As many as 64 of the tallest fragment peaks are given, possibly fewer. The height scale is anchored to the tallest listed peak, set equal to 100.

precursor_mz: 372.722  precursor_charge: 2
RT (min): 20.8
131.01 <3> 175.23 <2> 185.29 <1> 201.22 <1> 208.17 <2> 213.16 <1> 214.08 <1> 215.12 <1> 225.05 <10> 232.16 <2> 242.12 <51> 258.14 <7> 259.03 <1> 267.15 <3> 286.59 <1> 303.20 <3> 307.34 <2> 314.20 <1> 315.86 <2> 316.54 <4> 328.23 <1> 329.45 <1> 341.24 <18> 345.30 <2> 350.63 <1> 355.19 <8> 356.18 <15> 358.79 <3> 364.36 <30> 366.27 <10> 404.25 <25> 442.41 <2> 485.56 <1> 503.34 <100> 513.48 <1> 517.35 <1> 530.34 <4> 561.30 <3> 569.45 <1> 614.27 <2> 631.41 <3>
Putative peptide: LQVTAGR [0.99]
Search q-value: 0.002 | Protein's organism: Homo sapiens | Termini: one end was not made by the enzyme
Identified fragments: 303.20 is y3; 404.25 is y4; 503.34 is y5; 631.41 is y6; 242.12 is b2; 341.24 is b3; 307.34 is y6-18^2+; 225.05 is b2-17

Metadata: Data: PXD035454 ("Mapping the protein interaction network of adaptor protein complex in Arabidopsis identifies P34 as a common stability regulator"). The origin of the sample is Arabidopsis thaliana. The protease here was trypsin. Fragment m/z values are accurate only to about 0.5.